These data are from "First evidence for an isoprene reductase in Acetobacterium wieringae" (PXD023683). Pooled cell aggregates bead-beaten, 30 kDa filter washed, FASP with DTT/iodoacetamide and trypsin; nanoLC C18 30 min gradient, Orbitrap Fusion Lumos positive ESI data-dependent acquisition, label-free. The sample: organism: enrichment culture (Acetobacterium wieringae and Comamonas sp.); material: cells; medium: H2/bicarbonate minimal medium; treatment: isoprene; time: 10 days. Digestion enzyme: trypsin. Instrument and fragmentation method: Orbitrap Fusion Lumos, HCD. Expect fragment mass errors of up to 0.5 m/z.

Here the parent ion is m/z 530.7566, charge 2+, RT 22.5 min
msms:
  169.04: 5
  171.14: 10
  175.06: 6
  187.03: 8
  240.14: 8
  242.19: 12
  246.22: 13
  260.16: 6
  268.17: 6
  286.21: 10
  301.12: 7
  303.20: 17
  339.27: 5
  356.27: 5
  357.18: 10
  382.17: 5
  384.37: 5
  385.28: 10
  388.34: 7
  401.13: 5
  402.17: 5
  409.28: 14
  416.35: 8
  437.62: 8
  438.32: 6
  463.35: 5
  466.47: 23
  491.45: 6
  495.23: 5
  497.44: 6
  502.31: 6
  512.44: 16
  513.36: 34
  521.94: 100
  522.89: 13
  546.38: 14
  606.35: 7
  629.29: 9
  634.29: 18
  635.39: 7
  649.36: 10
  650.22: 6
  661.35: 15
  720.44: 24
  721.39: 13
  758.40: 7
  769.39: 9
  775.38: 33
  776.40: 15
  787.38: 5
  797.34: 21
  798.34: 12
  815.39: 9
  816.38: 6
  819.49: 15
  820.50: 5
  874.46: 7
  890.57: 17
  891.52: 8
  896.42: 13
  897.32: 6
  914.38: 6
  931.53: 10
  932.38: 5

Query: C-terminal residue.
K = lysine.

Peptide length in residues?
The peptide has 9 residues.

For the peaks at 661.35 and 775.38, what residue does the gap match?
They sit 114.03 apart, and that matches asparagine (N) (residue mass 114.04).

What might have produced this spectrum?
EGVNDHYVK
Estimated confidence: near certain, 99%

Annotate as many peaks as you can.
169.04	b2-H2O
187.03	b2
246.22	y2
268.17	b3-H2O
286.21	b3
382.17	b4-H2O
388.34	y6^2
409.28	y3
466.47	y8^2
521.94	precursor-H2O^2
546.38	y4
634.29	b6-H2O
661.35	y5
758.40	y6-NH3
775.38	y6
776.40	y6 13C
787.38	a7
797.34	b7-H2O
815.39	b7
816.38	b7 13C
874.46	y7
896.42	b8-H2O
931.53	y8
932.38	y8 13C

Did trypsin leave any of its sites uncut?
The peptide contains none.

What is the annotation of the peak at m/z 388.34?
The ion at m/z 388.34 is y6^2, corresponding to the last 6 residues (NDHYVK), charge 2+.